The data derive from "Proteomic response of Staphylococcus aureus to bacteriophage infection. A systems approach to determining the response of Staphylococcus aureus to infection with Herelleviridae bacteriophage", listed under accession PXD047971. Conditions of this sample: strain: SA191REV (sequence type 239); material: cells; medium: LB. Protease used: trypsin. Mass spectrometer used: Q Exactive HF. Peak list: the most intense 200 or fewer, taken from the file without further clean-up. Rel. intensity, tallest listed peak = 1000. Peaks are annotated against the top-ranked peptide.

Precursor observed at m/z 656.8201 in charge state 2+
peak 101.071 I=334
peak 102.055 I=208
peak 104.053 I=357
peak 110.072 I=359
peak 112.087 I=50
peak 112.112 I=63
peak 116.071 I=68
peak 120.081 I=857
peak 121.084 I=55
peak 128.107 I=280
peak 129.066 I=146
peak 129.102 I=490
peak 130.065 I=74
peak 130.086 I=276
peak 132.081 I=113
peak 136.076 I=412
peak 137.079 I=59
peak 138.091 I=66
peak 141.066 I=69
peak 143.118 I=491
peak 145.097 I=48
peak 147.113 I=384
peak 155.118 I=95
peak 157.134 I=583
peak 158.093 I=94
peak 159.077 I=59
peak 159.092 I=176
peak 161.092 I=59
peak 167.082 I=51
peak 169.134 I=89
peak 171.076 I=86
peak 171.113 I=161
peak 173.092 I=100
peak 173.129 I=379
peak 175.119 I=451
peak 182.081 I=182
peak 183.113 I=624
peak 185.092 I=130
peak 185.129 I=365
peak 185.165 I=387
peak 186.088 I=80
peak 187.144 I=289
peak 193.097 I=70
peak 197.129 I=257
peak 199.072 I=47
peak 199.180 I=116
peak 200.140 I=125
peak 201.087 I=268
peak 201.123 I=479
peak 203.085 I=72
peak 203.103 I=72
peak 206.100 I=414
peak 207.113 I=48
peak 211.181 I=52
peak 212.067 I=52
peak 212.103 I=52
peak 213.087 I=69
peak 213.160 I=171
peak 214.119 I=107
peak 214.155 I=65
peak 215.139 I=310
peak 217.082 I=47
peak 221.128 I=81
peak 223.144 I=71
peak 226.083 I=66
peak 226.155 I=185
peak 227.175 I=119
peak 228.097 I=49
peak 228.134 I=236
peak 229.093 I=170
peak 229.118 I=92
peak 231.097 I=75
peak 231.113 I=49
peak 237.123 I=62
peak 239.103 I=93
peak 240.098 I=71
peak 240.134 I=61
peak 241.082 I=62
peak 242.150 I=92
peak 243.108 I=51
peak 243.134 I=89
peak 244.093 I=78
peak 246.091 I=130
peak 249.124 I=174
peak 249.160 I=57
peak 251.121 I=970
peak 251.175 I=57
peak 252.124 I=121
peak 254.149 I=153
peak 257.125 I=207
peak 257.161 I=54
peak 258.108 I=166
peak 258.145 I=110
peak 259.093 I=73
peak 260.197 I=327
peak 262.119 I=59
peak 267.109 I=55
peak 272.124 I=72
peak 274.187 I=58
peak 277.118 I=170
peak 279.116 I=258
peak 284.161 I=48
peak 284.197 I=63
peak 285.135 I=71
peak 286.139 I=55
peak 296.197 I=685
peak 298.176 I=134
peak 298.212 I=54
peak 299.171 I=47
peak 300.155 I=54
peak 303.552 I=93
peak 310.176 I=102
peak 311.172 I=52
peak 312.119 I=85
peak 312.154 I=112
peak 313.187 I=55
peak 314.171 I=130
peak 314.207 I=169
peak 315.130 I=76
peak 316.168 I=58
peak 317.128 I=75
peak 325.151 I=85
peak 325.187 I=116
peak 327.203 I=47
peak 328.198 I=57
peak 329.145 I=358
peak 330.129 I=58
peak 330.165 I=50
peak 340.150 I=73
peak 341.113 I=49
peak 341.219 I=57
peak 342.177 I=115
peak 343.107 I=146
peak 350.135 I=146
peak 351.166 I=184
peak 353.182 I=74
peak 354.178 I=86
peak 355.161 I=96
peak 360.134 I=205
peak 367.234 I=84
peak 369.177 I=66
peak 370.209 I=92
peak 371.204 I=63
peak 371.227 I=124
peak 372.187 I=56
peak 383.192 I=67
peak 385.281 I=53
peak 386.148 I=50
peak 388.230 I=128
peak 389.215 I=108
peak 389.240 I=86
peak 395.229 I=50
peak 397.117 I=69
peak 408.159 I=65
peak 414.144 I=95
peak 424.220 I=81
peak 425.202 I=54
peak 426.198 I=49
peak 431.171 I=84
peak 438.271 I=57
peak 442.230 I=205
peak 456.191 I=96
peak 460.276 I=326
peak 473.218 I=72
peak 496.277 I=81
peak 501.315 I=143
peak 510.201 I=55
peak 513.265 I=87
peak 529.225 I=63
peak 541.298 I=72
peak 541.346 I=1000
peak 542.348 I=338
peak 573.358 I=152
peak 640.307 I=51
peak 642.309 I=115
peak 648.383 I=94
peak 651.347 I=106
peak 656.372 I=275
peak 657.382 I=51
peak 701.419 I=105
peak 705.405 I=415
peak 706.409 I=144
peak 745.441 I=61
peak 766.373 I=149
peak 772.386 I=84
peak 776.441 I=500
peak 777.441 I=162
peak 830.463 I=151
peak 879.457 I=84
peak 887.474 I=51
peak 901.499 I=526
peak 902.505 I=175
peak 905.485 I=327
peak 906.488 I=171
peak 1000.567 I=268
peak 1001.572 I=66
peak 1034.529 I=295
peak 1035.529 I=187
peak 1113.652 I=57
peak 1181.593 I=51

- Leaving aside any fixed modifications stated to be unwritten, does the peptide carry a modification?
  Modifications to report: none.

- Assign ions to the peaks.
  175.119	y1 +R
274.187	y2 +V
388.230	y3 +N
501.315	y4 +I
648.383	y5 +F
705.405	y6 +G
776.441	y7 +A
905.485	y8 +E
1034.529	y9 +E
1181.593	y10 +F
279.116	b2 +MF
408.159	b3 +E
158.093	y1-17
257.161	y2-17
371.204	y3-17
887.474	y8-18
251.121	a2
240.098	internal EAG-18
258.108	internal EAG
312.119	internal EEA-18
327.203	internal INV
330.129	internal EEA
102.055	imm. E
104.053	imm. M
112.087	imm. R-17
120.081	imm. F
121.084	imm. F M+1
252.124	a2 M+1
706.409	y6 M+1
777.441	y7 M+1
906.488	y8 M+1
1035.529	y9 M+1

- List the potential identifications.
  MFEEAGFINVR
Match confidence: confident
Further peaks fit a co-eluting peptide: VTLVAEQIAELK (2+, m/z 657.39): y1 147.113, b2 201.123, y2 260.197, b3 314.207, y3 389.240, y4 460.276, y5 573.358, y6 701.419, y7 830.463, y8 901.499, y9 1000.567, y10 1113.652